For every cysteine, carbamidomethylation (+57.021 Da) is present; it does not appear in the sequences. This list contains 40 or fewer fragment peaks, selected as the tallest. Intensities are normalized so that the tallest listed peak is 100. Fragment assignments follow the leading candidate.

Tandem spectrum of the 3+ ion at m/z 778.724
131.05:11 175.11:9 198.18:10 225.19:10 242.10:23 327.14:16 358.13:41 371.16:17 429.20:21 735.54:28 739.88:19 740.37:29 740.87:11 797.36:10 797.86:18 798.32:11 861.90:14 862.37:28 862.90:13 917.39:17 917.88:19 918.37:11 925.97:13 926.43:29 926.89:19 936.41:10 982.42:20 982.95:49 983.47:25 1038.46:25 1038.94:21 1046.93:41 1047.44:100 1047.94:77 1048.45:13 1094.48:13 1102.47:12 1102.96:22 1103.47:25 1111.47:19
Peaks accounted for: 175.11 = y1, 1094.48 = y8, 740.37 = y11(2+), 797.86 = y12(2+), 862.37 = y13(2+), 926.43 = y14(2+), 982.95 = y15(2+), 1047.44 = y16(2+), 1111.47 = y17(2+), 242.10 = b2, 371.16 = b3, 225.19 = b2-NH3
Best hit: IQELQEDVERYEEELKQR
Posterior probability: 99%
Mods: none | Molecular formula: C99H160N28O37 | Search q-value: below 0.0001 | Protein match: Lipopolysaccharide assembly protein A domain-containing protein (Tery_1146, Q116R6) | Protein positions: 85-102 | Precursor neutral mass: 2333.150 Da | Stretches of unproven order: V8-R10, Y11-Q17

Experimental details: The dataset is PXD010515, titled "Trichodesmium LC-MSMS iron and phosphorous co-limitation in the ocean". Sample: Trichodesmium erythraeum IMS101. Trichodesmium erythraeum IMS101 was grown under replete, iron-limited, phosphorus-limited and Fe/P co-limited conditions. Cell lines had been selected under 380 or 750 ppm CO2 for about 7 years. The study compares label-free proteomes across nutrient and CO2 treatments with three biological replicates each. Conditions of this sample: strain: IMS101. The peptides come from proteins digested with trypsin. The instrument was Orbitrap Fusion. Fragments were measured at unit resolution, so match them within 0.5 m/z.